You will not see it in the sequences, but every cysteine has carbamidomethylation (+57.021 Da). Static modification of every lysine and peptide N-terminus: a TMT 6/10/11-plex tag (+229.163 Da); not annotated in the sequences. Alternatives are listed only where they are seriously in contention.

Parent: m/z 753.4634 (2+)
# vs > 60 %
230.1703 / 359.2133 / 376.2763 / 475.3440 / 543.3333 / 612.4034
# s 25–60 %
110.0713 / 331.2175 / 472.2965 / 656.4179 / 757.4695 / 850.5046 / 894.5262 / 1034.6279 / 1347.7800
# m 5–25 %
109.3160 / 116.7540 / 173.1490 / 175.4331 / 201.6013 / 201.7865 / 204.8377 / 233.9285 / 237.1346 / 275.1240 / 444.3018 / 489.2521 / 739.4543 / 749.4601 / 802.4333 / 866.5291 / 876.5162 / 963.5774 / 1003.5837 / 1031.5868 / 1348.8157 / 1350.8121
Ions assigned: {"Imm-H": 110.0713, "whole tag": 230.1703, "internal HV": 237.1346, "internal HH": 275.1240, "a1": 331.2175, "b1": 359.2133, "y1": 376.2763, "a2": 444.3018, "b2": 472.2965, "y2": 475.3440, "b3": 543.3333, "y3": 612.4034, "b4": 656.4179, "b5-18": 739.4543, "y4": 749.4601, "b5": 757.4695, "y5": 850.5046, "a6": 866.5291, "b6-18": 876.5162, "b6": 894.5262, "a7": 1003.5837, "b7": 1031.5868, "y7": 1034.6279}
Sequence: EIAITHHVK
How sure: 99%
Modified residues: only the fixed ones | Cleavages seen: 8 of 8 | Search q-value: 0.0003 | Source protein: Ribosomal protein S6 kinase alpha-3 (RPS6KA3, P51812) | Protein positions: 49-57 | Neutral mass: 1504.912 Da | Order not fixed by the main ion series: none

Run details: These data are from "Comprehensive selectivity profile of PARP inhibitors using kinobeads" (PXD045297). The sample comes from Homo sapiens. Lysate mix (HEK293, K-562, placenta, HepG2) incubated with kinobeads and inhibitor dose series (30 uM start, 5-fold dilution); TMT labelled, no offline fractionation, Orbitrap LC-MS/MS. Conditions of this sample: material: lysate mix of HEK293, K-562, HepG2 cells and placenta; method: kinobeads pull-down, TMT labelled. Protein digestion was performed with trypsin.